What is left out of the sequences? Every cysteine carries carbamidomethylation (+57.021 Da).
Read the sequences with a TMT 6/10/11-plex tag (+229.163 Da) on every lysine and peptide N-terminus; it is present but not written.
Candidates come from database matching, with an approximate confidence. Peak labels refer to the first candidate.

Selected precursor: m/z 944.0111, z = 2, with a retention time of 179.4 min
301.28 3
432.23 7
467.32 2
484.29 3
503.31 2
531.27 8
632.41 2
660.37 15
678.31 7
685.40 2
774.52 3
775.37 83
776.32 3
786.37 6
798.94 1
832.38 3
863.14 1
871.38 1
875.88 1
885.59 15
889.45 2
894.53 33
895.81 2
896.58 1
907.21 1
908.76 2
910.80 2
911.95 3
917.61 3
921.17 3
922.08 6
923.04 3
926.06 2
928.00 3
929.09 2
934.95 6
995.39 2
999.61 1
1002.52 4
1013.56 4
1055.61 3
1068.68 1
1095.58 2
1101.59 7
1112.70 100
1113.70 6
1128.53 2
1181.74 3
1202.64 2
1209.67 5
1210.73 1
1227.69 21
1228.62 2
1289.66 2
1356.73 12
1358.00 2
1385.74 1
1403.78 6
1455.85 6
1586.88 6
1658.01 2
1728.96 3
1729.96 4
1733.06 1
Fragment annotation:
484.29 → y4
685.40 → y6 +SN
786.37 → y7 +T
885.59 → y8 +V
1055.61 → y10 +GL
1112.70 → y11 +G
1227.69 → y12 +N[Deamidated]
1356.73 → y13 +E
1455.85 → y14 +V
1586.88 → y15 +M
301.28 → b1 +A
432.23 → b2 +M
531.27 → b3 +V
660.37 → b4 +E
775.37 → b5 +N[Deamidated]
832.38 → b6 +G
889.45 → b7 +G
1002.52 → b8 +L
1101.59 → b9 +V
1202.64 → b10 +T
1289.66 → b11 +S
1403.78 → b12 +N
1095.58 → y11-NH3
1209.67 → y12-H2O
1385.74 → b12-H2O
503.31 → a3
632.41 → a4
934.95 → parent-H2O^2+
776.32 → b5 isotope
1113.70 → y11 isotope
1228.62 → y12 isotope
Proposed sequence: AMVEN[Deamidated]GGLVTSNPLRV
Estimated probability: 98%
Also possible: none in contention
Error: -3.1 ppm; Explained intensity: 76%; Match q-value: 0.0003; Order taken from the database: P13-V16

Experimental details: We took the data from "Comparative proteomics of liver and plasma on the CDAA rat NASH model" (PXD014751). Taxon: Rattus norvegicus. Conditions of this sample: strain: Han Wistar (RjHan:WI); time: 12 weeks on diet; diet: CDAA and CSAA animals mixed in one TMT plex. Enzyme used for proteolysis: trypsin. The measurements used Orbitrap Fusion Lumos as the mass spectrometer and CID for fragmentation. The fragment scans are low resolution (about ±0.5 m/z).